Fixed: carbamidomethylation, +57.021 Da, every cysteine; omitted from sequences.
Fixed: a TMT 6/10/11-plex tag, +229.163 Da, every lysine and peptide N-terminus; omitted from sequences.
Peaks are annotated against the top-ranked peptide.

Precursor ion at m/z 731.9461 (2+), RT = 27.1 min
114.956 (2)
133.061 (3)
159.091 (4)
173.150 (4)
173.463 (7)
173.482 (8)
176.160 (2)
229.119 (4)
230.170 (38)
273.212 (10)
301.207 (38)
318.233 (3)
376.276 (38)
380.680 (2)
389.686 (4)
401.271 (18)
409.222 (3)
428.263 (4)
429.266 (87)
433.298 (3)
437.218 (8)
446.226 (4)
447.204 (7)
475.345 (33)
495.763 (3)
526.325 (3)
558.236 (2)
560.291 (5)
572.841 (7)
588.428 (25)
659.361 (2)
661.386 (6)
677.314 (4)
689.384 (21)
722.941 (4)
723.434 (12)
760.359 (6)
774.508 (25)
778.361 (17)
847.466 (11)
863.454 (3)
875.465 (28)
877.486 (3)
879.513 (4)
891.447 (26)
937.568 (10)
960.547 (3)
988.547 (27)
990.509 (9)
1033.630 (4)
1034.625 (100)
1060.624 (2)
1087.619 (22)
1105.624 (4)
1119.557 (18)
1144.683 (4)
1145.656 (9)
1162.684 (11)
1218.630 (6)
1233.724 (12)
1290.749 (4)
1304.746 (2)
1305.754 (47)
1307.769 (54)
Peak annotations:
- 376.276: y(1)
- 475.345: y(2)
- 588.428: y(3)
- 774.508: y(4)
- 937.568: y(5)
- 1034.625: y(6)
- 1162.684: y(7)
- 301.207: b(1)
- 429.266: b(2)
- 526.325: b(3)
- 689.384: b(4)
- 875.465: b(5)
- 988.547: b(6)
- 1087.619: b(7)
- 1145.656: y(7)-17
- 273.212: a(1)
- 401.271: a(2)
- 661.386: a(4)
- 847.466: a(5)
- 960.547: a(6)
- 722.941: precursor-18^2
- 723.434: precursor-17^2
- 447.204: int(PYW)
- 560.291: int(PYWI)
- 659.361: int(PYWIV)
- 159.091: imm W
- 230.170: cleaved tag
Candidate: AQPYWIVK
Assignment confidence: 99%
Alternatives: none close
Elemental formula: C66[13C]8H113N13[15N]2O15
Calculated monoisotopic mass: 1461.8750 Da
Mass error: +1.8 ppm
Share of listed intensity explained: 66%
Bonds covered: 7 of 7
Species: Chlamydomonas reinhardtii
Measured neutral mass: 1461.878 Da
Residues the ladder does not order: none

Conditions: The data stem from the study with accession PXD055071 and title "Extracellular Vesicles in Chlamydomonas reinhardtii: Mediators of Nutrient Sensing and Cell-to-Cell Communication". The sample comes from Chlamydomonas reinhardtii. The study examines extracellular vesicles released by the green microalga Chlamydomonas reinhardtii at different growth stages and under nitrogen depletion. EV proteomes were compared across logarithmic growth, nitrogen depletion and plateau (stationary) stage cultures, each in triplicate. The sample: material: extracellular vesicles from culture medium. Digested with trypsin. The instrument in this experiment was Orbitrap Fusion; ions were fragmented by HCD.